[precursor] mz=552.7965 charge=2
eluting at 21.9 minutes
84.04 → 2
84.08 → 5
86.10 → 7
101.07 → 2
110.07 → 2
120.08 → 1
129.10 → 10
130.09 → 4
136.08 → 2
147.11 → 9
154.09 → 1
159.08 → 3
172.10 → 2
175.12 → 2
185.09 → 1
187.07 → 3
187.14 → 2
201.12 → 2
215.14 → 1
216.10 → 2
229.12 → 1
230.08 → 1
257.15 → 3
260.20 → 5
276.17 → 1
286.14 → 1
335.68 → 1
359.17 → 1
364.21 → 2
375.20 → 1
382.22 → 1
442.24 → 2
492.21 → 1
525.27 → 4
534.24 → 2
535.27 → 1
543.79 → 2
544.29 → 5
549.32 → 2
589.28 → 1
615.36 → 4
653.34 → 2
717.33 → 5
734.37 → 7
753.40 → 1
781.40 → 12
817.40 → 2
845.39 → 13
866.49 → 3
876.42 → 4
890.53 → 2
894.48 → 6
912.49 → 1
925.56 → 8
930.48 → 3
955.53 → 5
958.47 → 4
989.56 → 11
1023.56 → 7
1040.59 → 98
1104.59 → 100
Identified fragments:
- imm(Q-NH3), 84.04
- imm(K-NH3), 84.08
- imm(L/I), 86.10
- imm(Q), 101.07
- y1-H2O+, 129.10
- y1-NH3+, 130.09
- y1+, 147.11
- a2+, 159.08
- b2+, 187.07
- y2+, 260.20
- b3+, 286.14
- b6++, 359.17
- b4+, 442.24
- prec-H2O++, 543.79
- prec-NH3++, 544.29
- b5+, 589.28
- b6-CH4SO+, 653.34
- b6+, 717.33
- b7-CH4SO+, 781.40
- a7+, 817.40
- b7+, 845.39
- b8-CH4SO+, 894.48
- y8-CH4SO+, 925.56
- a8+, 930.48
- b8+, 958.47
- y8+, 989.56
- prec+, 1104.59
Best match: DAVRM[Oxidation]QQLK
Posterior probability: 99%
Elemental formula: C45H81N15O15S | Calculated mass: 1103.5757 Da | Matched intensity: 57% | Backbone bonds with an ion: 8 of 8 | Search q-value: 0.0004 | From protein: Required for excision 1-B domain-containing protein (REX1BD, Q96EN9) | Residues: 168-176 | Protein's organism: Homo sapiens | Order not fixed by the main ion series: none

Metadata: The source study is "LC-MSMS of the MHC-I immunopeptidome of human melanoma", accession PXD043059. In terms of species, the sample is from Homo sapiens. Sample details: extract: MHC class I immunoprecipitated peptides. Enzyme field: none; sample not digested. Data acquired on orbitrap.